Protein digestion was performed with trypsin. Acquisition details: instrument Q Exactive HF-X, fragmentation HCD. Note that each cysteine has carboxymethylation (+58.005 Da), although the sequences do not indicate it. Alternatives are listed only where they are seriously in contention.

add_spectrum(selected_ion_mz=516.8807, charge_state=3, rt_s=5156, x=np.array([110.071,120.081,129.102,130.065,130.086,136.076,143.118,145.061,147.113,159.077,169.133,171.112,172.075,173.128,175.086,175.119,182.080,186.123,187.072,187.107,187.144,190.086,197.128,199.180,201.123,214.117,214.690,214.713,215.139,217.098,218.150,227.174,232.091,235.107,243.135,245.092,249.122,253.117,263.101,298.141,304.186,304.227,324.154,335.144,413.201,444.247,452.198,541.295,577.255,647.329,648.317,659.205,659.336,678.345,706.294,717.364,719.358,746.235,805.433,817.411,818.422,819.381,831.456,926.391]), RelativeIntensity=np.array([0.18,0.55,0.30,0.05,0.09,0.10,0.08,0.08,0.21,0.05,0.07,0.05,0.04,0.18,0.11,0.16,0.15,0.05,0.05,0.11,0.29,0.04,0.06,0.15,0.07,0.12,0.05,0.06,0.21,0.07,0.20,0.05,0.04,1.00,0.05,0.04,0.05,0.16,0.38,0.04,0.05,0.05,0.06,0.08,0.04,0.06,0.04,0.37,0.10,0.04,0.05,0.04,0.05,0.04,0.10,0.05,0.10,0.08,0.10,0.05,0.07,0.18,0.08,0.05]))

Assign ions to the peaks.
110.071 [imm. H] | 120.081 [imm. F] | 129.102 [y1-H2O] | 130.086 [y1-NH3] | 145.061 [internal SG] | 147.113 [y1] | 201.123 [y2-NH3] | 218.150 [y2] | 232.091 [internal SGS] | 235.107 [a2] | 245.092 [b2-H2O] | 263.101 [b2] | 298.141 [internal PEA] | 324.154 [internal PPE] | 444.247 [y4] | 541.295 [y5] | 678.345 [y6] | 926.391 [y8]

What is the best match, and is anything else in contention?
DFSGSESCHPPEAK [99%]

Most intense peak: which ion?
That peak, m/z 235.107, is a2: the first 2 residues (DF), charge 1+, minus CO.